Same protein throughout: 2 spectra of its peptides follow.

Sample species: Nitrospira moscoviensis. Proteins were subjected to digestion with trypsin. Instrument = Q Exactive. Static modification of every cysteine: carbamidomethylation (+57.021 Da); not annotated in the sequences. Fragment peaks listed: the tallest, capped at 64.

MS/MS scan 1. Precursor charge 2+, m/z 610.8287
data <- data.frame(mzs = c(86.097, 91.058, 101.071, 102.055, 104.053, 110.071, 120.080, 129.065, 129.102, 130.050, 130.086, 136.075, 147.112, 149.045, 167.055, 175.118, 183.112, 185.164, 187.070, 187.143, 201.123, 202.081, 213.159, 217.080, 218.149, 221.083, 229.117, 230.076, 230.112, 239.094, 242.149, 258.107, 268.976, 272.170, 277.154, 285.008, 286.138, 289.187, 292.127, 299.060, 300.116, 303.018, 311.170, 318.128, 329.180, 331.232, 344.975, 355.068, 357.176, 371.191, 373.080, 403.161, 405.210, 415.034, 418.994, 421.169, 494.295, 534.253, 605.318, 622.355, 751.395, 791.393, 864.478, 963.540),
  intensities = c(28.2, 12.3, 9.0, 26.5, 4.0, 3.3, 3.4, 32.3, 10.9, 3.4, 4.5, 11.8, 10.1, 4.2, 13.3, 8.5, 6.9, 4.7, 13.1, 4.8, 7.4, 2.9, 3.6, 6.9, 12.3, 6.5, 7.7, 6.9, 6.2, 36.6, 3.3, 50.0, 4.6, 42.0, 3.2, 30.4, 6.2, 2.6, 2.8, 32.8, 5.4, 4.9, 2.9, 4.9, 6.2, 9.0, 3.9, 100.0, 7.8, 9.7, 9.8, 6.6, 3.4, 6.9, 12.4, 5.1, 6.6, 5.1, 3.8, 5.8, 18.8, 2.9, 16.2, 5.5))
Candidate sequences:
  AGEVIEQYLAK (99%)
Assigned peaks:
- 147.112: y1 +K
- 218.149: y2 +A
- 331.232: y3 +L
- 494.295: y4 +Y
- 622.355: y5 +Q
- 751.395: y6 +E
- 864.478: y7 +I
- 963.540: y8 +V
- 129.065: b2 +AG
- 258.107: b3 +E
- 357.176: b4 +V
- 129.102: y1-H2O
- 130.086: y1-NH3
- 201.123: y2-NH3
- 101.071: a2
- 230.112: a3
- 329.180: a4
- 286.138: internal-GEV
- 371.191: internal-IEQ
- 403.161: internal-EQY-H2O
- 405.210: internal-QYL
- 421.169: internal-EQY
- 534.253: internal-IEQY
- 86.097: immonium L/I
- 102.055: immonium E
- 136.075: immonium Y

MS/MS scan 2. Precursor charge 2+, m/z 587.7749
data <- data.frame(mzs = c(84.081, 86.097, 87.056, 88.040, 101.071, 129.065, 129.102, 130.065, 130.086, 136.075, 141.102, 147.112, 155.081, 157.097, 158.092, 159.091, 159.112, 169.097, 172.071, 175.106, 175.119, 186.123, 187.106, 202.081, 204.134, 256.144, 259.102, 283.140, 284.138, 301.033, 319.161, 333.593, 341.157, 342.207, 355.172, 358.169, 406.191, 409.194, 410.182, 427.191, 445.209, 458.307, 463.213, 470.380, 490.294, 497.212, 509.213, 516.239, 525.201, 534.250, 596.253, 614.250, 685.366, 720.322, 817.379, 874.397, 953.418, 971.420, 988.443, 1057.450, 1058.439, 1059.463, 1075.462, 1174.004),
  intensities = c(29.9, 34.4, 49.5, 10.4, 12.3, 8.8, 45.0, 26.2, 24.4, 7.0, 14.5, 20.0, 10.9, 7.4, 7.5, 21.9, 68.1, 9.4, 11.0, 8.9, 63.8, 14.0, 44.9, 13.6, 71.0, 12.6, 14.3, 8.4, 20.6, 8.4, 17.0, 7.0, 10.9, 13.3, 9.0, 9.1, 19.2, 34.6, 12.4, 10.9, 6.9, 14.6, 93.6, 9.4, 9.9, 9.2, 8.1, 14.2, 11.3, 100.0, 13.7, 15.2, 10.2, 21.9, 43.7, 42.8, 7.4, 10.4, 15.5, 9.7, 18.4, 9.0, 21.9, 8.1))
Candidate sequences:
  VSNGPWAGSDGK (99%)
Assigned peaks:
- 147.112: y1 +K
- 204.134: y2 +G
- 319.161: y3 +D
- 406.191: y4 +S
- 463.213: y5 +G
- 534.250: y6 +A
- 720.322: y7 +W
- 817.379: y8 +P
- 409.194: y8++
- 874.397: y9 +G
- 988.443: y10 +N
- 1075.462: y11 +S
- 187.106: b2 +VS
- 358.169: b4 +NG
- 971.420: b10
- 129.102: y1-H2O
- 130.086: y1-NH3
- 186.123: y2-H2O
- 445.209: y5-H2O
- 516.239: y6-H2O
- 1057.450: y11-H2O
- 1058.439: y11-NH3
- 169.097: b2-H2O
- 283.140: b3-H2O
- 953.418: b10-H2O
- 159.112: a2
- 101.071: internal-AG-CO
- 129.065: internal-AG
- 155.081: internal-GP
- 172.071: internal-NG
- 202.081: internal-SN
- 256.144: internal-PW-CO
- 259.102: internal-SNG
- 284.138: internal-PW
- 341.157: internal-GPW
- 355.172: internal-PWA
- 614.250: internal-PWAGSD
- 84.081: immonium K-NH3
- 87.056: immonium N
- 88.040: immonium D
- 159.091: immonium W

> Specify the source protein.
DUF262 domain-containing protein (NITMOv2_3340, A0A0K2GFJ8).

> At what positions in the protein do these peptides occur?
AGEVIEQYLAK (429-439), VSNGPWAGSDGK (549-560).

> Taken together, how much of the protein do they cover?
Coverage: 23 of 731 residues, 3%.